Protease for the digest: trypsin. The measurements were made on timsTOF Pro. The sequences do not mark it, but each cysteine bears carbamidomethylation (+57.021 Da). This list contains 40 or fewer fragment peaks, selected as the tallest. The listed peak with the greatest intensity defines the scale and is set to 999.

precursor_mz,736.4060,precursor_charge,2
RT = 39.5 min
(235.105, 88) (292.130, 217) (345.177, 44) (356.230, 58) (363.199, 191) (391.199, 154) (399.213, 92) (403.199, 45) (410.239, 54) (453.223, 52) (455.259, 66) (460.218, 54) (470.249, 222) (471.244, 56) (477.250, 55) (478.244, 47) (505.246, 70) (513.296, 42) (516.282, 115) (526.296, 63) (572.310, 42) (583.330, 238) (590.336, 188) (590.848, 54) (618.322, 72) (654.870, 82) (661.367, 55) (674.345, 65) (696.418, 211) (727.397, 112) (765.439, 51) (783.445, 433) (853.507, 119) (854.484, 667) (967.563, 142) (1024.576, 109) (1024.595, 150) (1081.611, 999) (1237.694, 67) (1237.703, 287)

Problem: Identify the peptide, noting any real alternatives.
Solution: {"YAGVGGLASLLASHR": 0.99}

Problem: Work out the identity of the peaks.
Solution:
| m/z | ion |
|---|---|
| 1081.611 | y11 |
| 854.484 | y8 |
| 783.445 | y7 |
| 1237.703 | y13 |
| 583.330 | y5 |
| 470.249 | y4 |
| 292.130 | b3 |
| 696.418 | y6 |
| 391.199 | b4 |
| 1024.595 | y10 |
| 967.563 | y9 |
| 727.397 | precursor-18^2 |
| 399.213 | y3 |
| 235.105 | b2 |
| 654.870 | y14^2 |
| 618.322 | b7 |
| 505.246 | b6 |
| 590.848 | y12^2 |
| 453.223 | y4-17 |
| 765.439 | y7-18 |

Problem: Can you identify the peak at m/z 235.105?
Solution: The annotation at m/z 235.105 is b2, which stands for the first 2 residues (YA), charge 1+.